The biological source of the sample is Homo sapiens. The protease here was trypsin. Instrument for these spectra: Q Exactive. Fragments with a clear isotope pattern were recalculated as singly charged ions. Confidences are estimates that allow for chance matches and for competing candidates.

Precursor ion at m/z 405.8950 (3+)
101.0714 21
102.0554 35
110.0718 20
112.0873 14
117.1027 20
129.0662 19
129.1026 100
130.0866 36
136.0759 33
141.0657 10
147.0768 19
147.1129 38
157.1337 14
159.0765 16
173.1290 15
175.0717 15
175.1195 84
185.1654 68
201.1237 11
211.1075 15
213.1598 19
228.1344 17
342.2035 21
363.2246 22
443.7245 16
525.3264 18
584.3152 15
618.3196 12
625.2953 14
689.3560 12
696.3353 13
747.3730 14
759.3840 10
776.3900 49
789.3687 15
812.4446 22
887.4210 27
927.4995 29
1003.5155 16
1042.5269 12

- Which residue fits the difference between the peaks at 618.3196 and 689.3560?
  The observed gap, 71.0364, agrees with the residue mass of alanine (A), 71.0371.

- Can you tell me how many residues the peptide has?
  It has 11 residues.

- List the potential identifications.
  VLVQSAAEKDR, 99%

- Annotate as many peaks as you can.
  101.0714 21 imm(Q)
102.0554 35 imm(E)
110.0718 20 ?
112.0873 14 imm(R-NH3)
117.1027 20 ?
129.0662 19 ?
129.1026 100 ?
130.0866 36 ?
136.0759 33 ?
141.0657 10 ?
147.0768 19 ?
147.1129 38 ?
157.1337 14 ?
159.0765 16 ?
173.1290 15 ?
175.0717 15 ?
175.1195 84 y1
185.1654 68 a2
201.1237 11 ?
211.1075 15 ?
213.1598 19 b2
228.1344 17 ?
342.2035 21 ?
363.2246 22 ?
443.7245 16 y8-H2O++
525.3264 18 ?
584.3152 15 ?
618.3196 12 y5
625.2953 14 ?
689.3560 12 y6
696.3353 13 ?
747.3730 14 ?
759.3840 10 ?
776.3900 49 y7
789.3687 15 ?
812.4446 22 ?
887.4210 27 y8-NH3
927.4995 29 ?
1003.5155 16 y9
1042.5269 12 ?